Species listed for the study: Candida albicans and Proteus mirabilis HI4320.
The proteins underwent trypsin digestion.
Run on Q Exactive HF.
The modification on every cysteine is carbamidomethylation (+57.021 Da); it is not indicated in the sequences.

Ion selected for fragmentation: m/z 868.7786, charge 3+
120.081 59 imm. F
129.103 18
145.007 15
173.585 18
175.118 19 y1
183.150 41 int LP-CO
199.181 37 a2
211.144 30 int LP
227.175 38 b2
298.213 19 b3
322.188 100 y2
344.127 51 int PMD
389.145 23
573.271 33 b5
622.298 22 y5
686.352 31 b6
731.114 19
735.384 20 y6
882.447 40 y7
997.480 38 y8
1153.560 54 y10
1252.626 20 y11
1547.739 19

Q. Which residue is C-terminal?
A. The residue is arginine (R).

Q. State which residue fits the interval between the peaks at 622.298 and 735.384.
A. The match is leucine or isoleucine (L/I): gap 113.086, residue mass 113.084.

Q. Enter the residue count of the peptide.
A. 23 residues in total.

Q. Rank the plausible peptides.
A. IIACDLLPMDPIVGVDFLQGDFR
Assignment confidence: 0.99